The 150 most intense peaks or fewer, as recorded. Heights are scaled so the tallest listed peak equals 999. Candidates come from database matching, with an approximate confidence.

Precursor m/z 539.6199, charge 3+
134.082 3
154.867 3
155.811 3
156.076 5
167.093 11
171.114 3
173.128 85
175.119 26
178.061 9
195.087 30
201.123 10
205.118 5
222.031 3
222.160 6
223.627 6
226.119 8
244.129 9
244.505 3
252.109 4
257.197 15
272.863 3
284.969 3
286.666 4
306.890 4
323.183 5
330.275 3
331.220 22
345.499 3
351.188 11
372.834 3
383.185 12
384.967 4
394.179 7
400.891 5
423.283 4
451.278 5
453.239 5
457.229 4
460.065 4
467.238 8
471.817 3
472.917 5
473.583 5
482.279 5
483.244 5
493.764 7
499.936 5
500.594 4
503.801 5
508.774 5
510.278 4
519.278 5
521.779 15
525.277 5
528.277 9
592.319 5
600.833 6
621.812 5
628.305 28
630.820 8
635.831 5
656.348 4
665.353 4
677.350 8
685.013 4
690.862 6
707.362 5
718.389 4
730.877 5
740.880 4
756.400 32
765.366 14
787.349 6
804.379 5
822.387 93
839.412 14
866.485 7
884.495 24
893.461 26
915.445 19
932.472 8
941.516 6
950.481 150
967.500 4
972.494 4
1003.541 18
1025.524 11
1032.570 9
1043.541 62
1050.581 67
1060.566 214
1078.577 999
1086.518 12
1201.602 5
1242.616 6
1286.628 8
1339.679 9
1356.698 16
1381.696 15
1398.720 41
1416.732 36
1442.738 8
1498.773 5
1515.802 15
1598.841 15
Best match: TVSEKRVQNEDRR - fairly confident
Chemical formula: C64H113N25O24
Explained intensity: 12%
Stretches of unproven order: K5-N9
Peaks accounted for:
173.128 a2
175.119 y1
201.123 b2
223.627 y3^2
331.220 y2
472.917 y11^3
521.779 b9^2
592.319 y9-NH3^2
600.833 y9^2
656.348 y10-H2O^2
665.353 y10^2
1286.628 b11
1398.720 y11-H2O
1416.732 y11
1442.738 b12
1498.773 y12-NH3
1515.802 y12

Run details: Sample organism: Caenorhabditis elegans. Recorded for this sample: strain: syp-4::ha(ie29); gfp::cosa-1(meIs8); genotype: HA-tagged SYP-4, GFP-tagged COSA-1; material: meiotic nuclei from germline; time: young adult (48 hours after L1); medium: peptone-enriched nematode growth medium with E. coli OP50; treatment: bait: anti-HA antibody (SYP-4::HA); extract: anti-HA immunoprecipitation, in-gel digestion. Protease: chymotrypsin.